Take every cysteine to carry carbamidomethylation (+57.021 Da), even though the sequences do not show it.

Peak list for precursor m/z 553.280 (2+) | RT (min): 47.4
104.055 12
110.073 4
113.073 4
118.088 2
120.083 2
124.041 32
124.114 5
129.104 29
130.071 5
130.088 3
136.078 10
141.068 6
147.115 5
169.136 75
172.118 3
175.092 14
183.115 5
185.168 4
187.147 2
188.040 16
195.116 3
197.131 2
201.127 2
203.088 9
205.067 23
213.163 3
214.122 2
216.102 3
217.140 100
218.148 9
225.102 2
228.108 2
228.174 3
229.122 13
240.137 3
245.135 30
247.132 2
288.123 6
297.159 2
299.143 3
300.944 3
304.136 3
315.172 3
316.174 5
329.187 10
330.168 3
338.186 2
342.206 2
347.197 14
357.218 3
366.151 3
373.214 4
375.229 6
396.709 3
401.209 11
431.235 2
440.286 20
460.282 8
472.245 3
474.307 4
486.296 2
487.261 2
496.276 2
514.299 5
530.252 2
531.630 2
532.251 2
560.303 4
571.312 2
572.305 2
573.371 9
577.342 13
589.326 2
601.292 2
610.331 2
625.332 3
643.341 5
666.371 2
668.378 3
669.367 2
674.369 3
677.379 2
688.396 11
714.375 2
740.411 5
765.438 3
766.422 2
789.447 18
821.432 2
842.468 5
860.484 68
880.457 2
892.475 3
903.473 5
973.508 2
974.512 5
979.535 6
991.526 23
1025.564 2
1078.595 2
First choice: MAYYPSFVK
Certainty: very likely, 90%
Mods: none
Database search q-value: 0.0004
Measured neutral mass: 1104.545 Da
Ion assignments:
- y1, 147.115
- y5, 577.342
- y6, 740.411
- y7, 903.473
- y8, 974.512
- b2, 203.088
- b3, 366.151
- y1-18, 129.104
- y1-17, 130.088
- y2-18, 228.174
- a2, 175.092
- imm(M), 104.055
- imm(F), 120.083
- imm(Y), 136.078
Further peaks fit a co-eluting peptide: IMATDLIEAK/2 at m/z 552.81, with b2 245.135, b3 316.174, y3 347.197, y4 460.282, b5 532.251, y5 573.371, y6 688.396, y7 789.447, y8 860.484, y9 991.526

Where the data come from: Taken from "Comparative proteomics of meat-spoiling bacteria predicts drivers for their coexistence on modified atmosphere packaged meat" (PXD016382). Sample details: material: bacterial cells; medium: meat simulation medium; time: exponential growth phase. Digested with trypsin. Measured on Q Exactive HF-X (HCD).